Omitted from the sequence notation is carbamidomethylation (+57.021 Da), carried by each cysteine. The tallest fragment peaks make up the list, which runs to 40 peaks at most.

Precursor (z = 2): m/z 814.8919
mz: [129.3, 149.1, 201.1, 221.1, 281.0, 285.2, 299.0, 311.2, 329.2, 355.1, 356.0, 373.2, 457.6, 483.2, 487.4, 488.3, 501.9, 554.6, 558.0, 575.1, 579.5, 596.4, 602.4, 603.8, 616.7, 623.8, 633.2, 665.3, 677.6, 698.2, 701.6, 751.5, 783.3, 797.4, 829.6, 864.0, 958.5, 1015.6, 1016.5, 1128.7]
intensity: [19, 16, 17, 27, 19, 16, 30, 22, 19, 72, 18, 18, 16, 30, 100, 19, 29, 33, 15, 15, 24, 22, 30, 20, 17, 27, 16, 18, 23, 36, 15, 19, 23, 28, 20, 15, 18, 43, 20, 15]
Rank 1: ATEAQLGEGAVDPDQK - 98%
Mass error: +0.2 ppm
Explained intensity: 37%
Bond coverage: 8 of 15
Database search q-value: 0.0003
Observed mass: 1627.769 Da
Matched peaks: y1-H2O (129.3), b4 (373.2), b5-H2O (483.2), y4 (487.4), y4 13C (488.3), b6-H2O (596.4), y5 (602.4), y6 (701.6), y8 (829.6), y9 (958.5), y10 (1015.6), y10 13C (1016.5), y11 (1128.7)

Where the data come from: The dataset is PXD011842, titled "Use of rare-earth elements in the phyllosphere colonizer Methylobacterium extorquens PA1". Sample origin: Methylorubrum extorquens PA1. Proteolysis: trypsin. Acquisition details: instrument Orbitrap Fusion, fragmentation HCD. The fragment scans are low resolution (about ±0.5 m/z).